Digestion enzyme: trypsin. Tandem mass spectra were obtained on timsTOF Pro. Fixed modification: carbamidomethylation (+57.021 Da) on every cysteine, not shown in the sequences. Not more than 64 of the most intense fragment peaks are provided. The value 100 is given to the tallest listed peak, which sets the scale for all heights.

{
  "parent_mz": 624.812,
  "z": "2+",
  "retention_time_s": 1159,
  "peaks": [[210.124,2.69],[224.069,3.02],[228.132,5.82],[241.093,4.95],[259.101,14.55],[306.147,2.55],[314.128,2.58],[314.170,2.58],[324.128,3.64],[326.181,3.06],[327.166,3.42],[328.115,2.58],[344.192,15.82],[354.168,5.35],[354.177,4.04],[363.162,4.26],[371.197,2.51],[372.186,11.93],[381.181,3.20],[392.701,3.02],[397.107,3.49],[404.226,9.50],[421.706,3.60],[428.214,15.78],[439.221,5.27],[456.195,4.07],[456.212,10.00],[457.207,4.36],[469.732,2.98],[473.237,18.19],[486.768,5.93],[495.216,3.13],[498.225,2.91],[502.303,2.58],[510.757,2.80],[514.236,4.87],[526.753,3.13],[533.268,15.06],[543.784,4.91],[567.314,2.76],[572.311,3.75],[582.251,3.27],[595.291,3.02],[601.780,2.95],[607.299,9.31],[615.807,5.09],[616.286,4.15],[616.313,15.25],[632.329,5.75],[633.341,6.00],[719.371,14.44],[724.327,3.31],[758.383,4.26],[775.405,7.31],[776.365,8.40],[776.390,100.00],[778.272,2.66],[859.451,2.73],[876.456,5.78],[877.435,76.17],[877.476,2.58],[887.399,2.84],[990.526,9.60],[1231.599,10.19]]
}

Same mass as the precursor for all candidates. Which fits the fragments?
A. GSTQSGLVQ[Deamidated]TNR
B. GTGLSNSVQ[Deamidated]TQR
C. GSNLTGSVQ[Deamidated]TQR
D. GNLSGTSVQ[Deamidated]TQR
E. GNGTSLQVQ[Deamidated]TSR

The answer is C. The counts of b and y ions that match are 0 for A, 4 for B, 11 for C, 7 for D and 1 for E.

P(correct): 95%
Ion assignments: 776.39 y7 | 877.44 y8 | 473.24 b5 | 344.19 a4 | 533.27 y4 | 259.10 b3 | 719.37 y6 | 372.19 b4 | 456.21 b5-17 | 990.53 y9 | 404.23 y3 | 486.77 y9-18(2+) | 228.13 internal NL | 632.33 y5 | 439.22 y8(2+) | 615.81 precursor-18(2+) | 241.09 b3-18 | 543.78 y10-18(2+) | 758.38 y7-18 | 354.18 b4-18